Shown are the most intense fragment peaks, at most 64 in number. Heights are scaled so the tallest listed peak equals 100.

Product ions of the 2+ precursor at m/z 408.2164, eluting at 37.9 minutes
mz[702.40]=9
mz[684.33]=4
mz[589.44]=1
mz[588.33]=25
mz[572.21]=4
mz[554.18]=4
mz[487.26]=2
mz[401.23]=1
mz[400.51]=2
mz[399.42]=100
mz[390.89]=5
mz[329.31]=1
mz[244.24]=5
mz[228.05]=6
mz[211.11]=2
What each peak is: y2 at 244.24 | y4 at 487.26 | y5 at 588.33 | y6 at 702.40 | b2 at 228.05 | b3 at 329.31 | b5 at 572.21 | y6-H2O at 684.33 | b2-NH3 at 211.11 | b5-H2O at 554.18 | prec-H2O 2+ at 399.42 | y5 13C at 589.44
Ranked matches:
1. INTNEPK [0.99]
Chemical formula: C34H58N10O13
Monoisotopic mass: 814.4185 Da
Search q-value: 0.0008
Protein match: Uncharacterized protein (TNCV_844411, A0A8X7BLG6)
Protein positions: 359-365
Organism: Trichonephila clavipes

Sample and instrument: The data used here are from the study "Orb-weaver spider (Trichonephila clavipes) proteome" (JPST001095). The material is from Trichonephila clavipes. The sample: material: dragline silk. Proteolysis: trypsin. The peptides were measured on LTQ Orbitrap. MS2 resolution: low (0.5 m/z tolerance).